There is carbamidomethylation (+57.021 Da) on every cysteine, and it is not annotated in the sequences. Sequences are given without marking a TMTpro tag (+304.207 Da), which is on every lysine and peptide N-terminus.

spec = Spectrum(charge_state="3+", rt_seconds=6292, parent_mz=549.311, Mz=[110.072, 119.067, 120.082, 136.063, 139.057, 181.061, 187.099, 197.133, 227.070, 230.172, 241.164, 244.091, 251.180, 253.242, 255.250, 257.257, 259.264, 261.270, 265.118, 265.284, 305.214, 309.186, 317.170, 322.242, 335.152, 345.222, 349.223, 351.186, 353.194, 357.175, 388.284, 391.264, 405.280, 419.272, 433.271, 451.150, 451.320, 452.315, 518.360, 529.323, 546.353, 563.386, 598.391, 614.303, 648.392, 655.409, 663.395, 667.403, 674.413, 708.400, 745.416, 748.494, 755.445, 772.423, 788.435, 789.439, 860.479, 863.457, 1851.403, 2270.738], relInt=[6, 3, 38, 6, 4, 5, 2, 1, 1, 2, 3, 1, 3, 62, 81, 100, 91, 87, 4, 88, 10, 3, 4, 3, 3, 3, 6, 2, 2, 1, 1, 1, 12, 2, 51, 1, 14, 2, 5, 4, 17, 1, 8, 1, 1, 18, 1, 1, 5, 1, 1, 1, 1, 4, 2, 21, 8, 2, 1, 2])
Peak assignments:
immonium F 120.082
tag ion 305.214
int. IQD 357.175
a1 405.280
b1 433.271
y1 451.320
a2 518.360
b2-NH3 529.323
b2 546.353
y2 598.391
y3 655.409
b3 674.413
b4-NH3 772.423
b4 789.439
b5 860.479
Peptide matches:
#1 QIQDAMGFK: 0.99
Modifications: only the fixed ones | Elemental formula: C61[13C]14H122N14[15N]4O20S | Calculated mass: 1644.9155 Da | Observed mass: 1644.911 Da

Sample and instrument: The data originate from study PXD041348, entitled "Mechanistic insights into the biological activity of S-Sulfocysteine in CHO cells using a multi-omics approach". Species: Cricetulus griseus. Sample conditions: run type: fraction series; strain: CHO-K1 GS; material: cells; extract: tryptic peptides, high pH reversed-phase fraction; fraction: fraction 3. Digestion protease: trypsin. Instrument used: timsTOF Pro.